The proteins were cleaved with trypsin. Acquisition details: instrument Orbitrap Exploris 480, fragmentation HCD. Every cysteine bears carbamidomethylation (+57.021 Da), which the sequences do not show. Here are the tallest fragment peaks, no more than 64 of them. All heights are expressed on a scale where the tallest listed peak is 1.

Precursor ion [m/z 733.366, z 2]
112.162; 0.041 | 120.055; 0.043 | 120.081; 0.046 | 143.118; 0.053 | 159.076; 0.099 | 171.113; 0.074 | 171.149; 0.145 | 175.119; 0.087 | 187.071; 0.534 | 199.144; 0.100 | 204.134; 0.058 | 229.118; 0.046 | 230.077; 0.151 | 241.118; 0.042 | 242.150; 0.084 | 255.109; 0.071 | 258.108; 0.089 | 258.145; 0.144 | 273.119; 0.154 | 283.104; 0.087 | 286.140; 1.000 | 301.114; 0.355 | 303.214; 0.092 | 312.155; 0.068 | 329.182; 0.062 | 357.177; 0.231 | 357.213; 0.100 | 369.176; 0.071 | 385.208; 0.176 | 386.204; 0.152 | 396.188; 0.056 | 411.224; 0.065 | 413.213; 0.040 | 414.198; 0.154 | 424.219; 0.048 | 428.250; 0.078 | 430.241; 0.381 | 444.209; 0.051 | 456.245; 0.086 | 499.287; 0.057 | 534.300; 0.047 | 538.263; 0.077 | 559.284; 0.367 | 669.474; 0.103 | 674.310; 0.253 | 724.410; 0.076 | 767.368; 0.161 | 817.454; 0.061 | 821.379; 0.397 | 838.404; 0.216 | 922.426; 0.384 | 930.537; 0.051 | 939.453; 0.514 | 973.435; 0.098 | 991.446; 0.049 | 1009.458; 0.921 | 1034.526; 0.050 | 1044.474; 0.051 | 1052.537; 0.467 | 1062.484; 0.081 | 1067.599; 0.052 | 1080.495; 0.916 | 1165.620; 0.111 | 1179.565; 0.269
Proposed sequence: GDGAILTATQNGYGK
Certainty: confident, 99%
Modifications: none | Monoisotopic mass: 1464.7209 Da | Bond coverage: 9 of 14 | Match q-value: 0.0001 | Order not shown by the fragments: G1-G3, T9-Q10, G12-Y13, G14-K15
Labelled peaks:
204.134  y2
230.077  b3
242.150  internal GAI
273.119  a4
283.104  b4-H2O
301.114  b4
357.177  internal DGAI
386.204  a5
396.188  b5-H2O
414.198  b5
424.219  y4
538.263  y5
767.368  y7
821.379  y8-NH3
838.404  y8
922.426  y9-NH3
939.453  y9
1034.526  y10-H2O
1052.537  y10
1165.620  y11
Further peaks fit a co-eluting peptide: GEVVASTFDEPASR [z=2] - y1 175.119, b2 187.071, b3 286.140, b4 385.208, y4 430.241, b5 456.245, y5 559.284, y6 674.310, y9 1009.458, y10 1080.495, y11 1179.565